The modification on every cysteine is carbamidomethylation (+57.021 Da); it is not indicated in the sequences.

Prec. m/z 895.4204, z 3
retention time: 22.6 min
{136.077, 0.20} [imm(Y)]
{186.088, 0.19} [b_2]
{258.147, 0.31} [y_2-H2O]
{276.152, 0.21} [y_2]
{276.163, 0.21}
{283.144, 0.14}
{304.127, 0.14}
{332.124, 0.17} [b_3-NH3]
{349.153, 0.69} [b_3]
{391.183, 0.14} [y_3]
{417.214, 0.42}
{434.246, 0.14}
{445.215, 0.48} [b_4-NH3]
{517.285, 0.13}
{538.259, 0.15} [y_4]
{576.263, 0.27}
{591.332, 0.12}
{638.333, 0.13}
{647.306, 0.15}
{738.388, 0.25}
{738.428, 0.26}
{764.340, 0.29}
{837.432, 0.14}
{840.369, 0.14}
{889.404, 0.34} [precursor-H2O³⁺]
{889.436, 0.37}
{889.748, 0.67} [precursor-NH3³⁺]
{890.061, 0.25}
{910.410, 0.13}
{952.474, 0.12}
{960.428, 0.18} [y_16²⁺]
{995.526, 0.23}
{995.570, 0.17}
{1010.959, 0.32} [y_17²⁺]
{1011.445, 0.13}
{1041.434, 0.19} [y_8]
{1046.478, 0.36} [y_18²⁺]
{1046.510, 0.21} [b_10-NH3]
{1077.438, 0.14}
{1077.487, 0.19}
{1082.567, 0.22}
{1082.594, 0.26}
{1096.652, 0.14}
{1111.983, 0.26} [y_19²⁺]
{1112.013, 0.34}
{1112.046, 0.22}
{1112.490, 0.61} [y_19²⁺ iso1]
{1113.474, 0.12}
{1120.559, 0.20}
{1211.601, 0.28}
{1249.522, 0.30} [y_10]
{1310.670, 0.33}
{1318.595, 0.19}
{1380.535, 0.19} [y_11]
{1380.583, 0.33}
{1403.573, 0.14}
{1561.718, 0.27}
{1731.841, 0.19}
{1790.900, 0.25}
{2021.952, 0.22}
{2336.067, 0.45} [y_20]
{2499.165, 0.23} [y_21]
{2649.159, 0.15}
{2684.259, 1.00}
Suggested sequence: QGYIMATQIGQIMHAMEQDFDEK
Posterior probability: 99%
Formula: C115H178N30O38S3
Calculated mass: 2683.2080 Da
Explained intensity: 42%
Bond coverage: 12 of 22
Residues the ladder does not order: Q1-G2, Q8-I12, H14-A15, M16-D19, E22-K23

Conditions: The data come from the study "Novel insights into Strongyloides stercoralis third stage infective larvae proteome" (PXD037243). Taxonomy: Strongyloides stercoralis. The study characterises the proteome of Strongyloides stercoralis infective third-stage larvae (iL3) cultured from the stool of an infected person. Identified proteins were annotated by GO and InterPro terms and screened for low homology and predicted B-cell epitopes to propose serodiagnostic candidates. There is no comparison between conditions. The sample was digested using trypsin. These spectra were measured on TripleTOF 5600.